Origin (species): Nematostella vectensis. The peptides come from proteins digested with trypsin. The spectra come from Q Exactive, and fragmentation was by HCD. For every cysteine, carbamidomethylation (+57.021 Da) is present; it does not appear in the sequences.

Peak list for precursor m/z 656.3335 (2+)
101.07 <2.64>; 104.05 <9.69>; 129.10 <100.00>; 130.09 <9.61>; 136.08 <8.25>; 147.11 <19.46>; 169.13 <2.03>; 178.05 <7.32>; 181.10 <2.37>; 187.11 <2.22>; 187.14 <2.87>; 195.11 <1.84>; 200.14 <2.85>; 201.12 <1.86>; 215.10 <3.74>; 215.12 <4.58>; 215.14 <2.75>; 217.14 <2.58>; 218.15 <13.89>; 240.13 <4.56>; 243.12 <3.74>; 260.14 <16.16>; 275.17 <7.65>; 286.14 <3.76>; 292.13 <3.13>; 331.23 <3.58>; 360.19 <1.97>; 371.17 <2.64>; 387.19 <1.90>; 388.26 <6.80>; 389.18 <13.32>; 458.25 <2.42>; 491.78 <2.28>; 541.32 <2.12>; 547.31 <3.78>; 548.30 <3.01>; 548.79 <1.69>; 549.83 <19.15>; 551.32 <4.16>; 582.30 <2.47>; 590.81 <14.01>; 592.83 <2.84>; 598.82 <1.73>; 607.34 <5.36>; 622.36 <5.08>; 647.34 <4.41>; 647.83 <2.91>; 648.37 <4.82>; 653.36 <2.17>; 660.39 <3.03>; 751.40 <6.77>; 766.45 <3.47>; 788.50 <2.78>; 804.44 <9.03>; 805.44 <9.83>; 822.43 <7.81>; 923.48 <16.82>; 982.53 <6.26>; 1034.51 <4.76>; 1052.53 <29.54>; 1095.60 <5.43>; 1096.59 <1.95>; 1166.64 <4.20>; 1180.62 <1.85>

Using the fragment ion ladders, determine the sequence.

Precursor m/z 656.3335, charge 2+, neutral mass 1310.652 Da.

y series, reading in from the C-terminus, initial value water plus a proton (19.018):
y1 147.11: +128.09 = K
y2 218.15: +71.04 = A
y3 275.17: +57.02 = G
y4 388.26: +113.09 = L/I
y5 551.32: +163.06 = Y
y6 622.36: +71.04 = A
y7 751.40: +129.04 = E
y8 822.43: +71.03 = A
y9 923.48: +101.05 = T
y10 1052.53: +129.05 = E
y11 1180.62: +128.09 = K
Last y ion to whole peptide (MH+): 131.04 = M

For the b series, read from the N-terminus and start from a proton (1.007):
b2 260.14: +259.13 = a gap consistent with K + M
b3 389.18: +129.04 = E

Match: MKETAEAYLGAK, calculated mass 1310.654 Da. The steps do not tell L from I, so the letters chosen there are not shown by the ladders.

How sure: almost certain, 99%
Explained peaks: imm M 104.05, y1-H2O 129.10, y1-NH3 130.09, imm Y 136.08, y1 147.11, y2-H2O 200.14, y2-NH3 201.12, y2 218.15, b2-NH3 243.12, b2 260.14, y3 275.17, b3-H2O 371.17, y4 388.26, b3 389.18, y5 551.32, y11-NH3 2+ 582.30, y11 2+ 590.81, y6 622.36, precursor-NH3 2+ 647.83, y7 751.40, y8 822.43, y9 923.48, y10-H2O 1034.51, y10 1052.53, y11 1180.62